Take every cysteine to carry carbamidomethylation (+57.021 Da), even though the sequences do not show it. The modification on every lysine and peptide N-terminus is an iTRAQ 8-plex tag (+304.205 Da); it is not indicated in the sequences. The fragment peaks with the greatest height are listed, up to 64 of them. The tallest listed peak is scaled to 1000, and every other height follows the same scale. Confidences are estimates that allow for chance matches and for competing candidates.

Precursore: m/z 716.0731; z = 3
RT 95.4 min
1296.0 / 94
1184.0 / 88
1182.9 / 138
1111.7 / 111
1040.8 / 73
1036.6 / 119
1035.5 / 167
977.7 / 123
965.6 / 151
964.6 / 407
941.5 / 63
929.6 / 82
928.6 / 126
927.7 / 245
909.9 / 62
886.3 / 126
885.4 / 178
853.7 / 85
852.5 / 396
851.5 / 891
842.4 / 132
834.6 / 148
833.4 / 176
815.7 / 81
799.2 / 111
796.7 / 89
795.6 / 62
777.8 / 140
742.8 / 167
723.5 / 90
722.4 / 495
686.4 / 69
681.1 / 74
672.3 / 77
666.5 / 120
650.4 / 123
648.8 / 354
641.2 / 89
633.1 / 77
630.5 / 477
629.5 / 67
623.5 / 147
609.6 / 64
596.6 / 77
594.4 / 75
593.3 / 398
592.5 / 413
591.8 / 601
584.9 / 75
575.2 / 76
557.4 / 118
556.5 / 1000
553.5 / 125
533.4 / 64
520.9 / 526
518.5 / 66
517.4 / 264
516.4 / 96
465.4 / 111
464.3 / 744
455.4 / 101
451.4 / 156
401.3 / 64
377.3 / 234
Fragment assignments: y(2) 377.3; y(3) 464.3; y(5) 722.4; y(6) 851.5; y(7) 964.6; y(8) 1035.5; y(14)²⁺ 815.7; b(2) 517.4; b(3) 630.5; b(6) 927.7; b(7) 1040.8; b(7)²⁺ 520.9; b(8) 1111.7; b(8)²⁺ 556.5; b(9) 1182.9; b(9)²⁺ 591.8; b(10) 1296.0; b(10)²⁺ 648.8; b(12)²⁺ 777.8; b(13)²⁺ 842.4; b(14)²⁺ 885.4; y(6)-H2O 833.4; b(5)-H2O 796.7; b(15)-H2O²⁺ 977.7; y(3) iso1 465.4; y(5) iso1 723.5; y(6) iso1 852.5; b(6) iso1 928.6; y(7) iso1 965.6; y(8) iso1 1036.6; b(9) iso1 1184.0
Sequence: LVLPSLLAALEEESW[Oxidation]R (more likely than not)
Precursor neutral mass: 2145.197 Da

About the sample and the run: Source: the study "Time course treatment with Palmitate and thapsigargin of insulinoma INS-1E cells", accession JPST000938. Material from Rattus rattus was analysed. Experimental condition: material: INS-1E insulinoma cells; strain: INS-1E. The digest was prepared with trypsin. The spectra come from LTQ Orbitrap Velos, and fragmentation was by CID. Fragment m/z values are accurate only to about 0.5.